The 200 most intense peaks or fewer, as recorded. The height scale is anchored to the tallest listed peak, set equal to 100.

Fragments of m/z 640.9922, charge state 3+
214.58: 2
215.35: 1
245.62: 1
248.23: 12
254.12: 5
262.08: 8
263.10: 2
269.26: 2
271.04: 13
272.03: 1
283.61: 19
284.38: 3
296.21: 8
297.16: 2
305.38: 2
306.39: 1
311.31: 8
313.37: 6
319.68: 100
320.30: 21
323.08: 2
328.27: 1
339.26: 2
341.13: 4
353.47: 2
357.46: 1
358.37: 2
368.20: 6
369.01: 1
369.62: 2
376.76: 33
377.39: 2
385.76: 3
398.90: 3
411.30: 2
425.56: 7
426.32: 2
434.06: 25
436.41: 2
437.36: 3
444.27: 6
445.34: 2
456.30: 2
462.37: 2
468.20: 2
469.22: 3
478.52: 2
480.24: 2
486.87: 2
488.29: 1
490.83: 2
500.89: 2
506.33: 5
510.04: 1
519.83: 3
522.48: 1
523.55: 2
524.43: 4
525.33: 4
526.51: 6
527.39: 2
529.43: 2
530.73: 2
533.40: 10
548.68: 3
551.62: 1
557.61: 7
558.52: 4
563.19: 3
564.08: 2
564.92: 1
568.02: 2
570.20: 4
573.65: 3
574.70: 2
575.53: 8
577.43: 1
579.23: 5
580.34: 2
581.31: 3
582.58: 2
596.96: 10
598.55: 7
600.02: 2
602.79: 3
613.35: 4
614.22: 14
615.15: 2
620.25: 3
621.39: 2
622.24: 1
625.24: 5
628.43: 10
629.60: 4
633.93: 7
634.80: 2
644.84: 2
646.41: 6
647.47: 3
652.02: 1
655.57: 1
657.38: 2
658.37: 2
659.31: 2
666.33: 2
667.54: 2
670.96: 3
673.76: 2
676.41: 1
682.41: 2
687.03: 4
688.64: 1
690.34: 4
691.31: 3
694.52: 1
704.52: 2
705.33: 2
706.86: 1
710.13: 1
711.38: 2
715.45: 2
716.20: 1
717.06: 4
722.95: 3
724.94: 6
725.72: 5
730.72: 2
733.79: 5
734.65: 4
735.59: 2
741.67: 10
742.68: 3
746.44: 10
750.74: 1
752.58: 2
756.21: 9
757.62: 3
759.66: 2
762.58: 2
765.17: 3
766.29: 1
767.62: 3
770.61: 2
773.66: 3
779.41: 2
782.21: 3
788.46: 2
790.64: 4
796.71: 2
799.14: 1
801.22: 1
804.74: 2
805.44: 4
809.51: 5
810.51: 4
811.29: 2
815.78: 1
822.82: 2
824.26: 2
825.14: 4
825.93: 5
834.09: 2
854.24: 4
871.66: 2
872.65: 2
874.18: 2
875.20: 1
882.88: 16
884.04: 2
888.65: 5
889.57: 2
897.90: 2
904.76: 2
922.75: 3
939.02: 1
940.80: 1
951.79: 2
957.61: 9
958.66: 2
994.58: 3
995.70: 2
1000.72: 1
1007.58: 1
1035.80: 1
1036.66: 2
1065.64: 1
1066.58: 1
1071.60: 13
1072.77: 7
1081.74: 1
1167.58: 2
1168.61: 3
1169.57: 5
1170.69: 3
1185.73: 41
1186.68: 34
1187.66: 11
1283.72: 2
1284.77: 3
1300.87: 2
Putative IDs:
- RRPLNN(+0.98)NSEIALS(+79.97)LSR 0.50
- RRPLNN(+0.98)NSEIALSLS(+79.97)R 0.45
Ion assignments under the best match:
b5^2+ 319.68
b6^2+ 376.76
b7^2+ 434.06
y4-H3PO4 444.27
y4-H3PO4 isotope 445.34
y6-H3PO4 628.43
y6-H3PO4 isotope 629.60
b13-H3PO4^2+ 724.94
y13^2+ or y14-H3PO4^2+ 756.21
b15-H3PO4^2+ 825.14
y15^2+ 882.88
y9-H3PO4 957.61
y9-H3PO4 isotope 958.66
y10-H3PO4 1071.60
y10-H3PO4 isotope 1072.77
y10 1169.57
y10 isotope 1170.69

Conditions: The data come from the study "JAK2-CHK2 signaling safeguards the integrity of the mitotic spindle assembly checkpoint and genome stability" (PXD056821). The sample was obtained from Homo sapiens. Sample details: strain: HEK293T; material: anti-myc immunoprecipitate from cell lysate; treatment: nocodazole; medium: DMEM with 10% fetal bovine serum; extract: anti-myc immunoprecipitation. Mass spectrometer: LTQ Orbitrap Elite. Fragment tolerance: 0.5 m/z.